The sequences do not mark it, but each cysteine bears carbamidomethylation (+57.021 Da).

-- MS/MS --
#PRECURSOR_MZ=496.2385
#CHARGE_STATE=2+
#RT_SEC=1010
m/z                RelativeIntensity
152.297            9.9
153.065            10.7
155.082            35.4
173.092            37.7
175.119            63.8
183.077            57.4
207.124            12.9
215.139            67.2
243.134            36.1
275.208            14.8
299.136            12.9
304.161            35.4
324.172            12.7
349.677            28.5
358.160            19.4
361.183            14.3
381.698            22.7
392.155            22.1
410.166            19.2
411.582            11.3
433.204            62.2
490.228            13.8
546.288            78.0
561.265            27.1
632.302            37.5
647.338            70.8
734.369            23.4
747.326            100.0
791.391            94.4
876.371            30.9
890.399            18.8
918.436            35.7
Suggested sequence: EAGSTLEER
Probability correct: 99%
Formula: C39H66N12O18; Calculated monoisotopic mass: 990.4618 Da; Mass error: +0.6 ppm; Backbone bonds with an ion: 7 of 8; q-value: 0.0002; Protein match: PLD phosphodiesterase domain-containing protein (aq_1852, O67704); Protein positions: 372-380; Species: Aquifex aeolicus; Neutral mass: 990.462 Da
Matched peaks: {"a2+": 173.09, "y1+": 175.12, "b2-H2O+": 183.08, "int. TL": 215.14, "y2+": 304.16, "y5++": 324.17, "y3+": 433.20, "y4+": 546.29, "y5+": 647.34, "y6+": 734.37, "y7+": 791.39}
Apparently also in the isolation window: IEDAAEADR [z=2] - b2+ 243.13, b3+ 358.16, y3+ 361.18, y4+ 490.23, y5+ 561.27, y6+ 632.30, y7+ 747.33, y8+ 876.37

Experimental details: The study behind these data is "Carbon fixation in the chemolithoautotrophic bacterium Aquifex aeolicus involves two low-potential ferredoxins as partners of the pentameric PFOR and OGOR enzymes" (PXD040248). This one is from Aquifex aeolicus. Sample conditions: strain: VF5; material: cells; medium: SME mineral medium with H2/CO2 and thiosulfate; time: late exponential phase; extract: soluble fraction. The sample was digested using trypsin. The mass spectrometer used was Q Exactive, with HCD as the fragmentation method.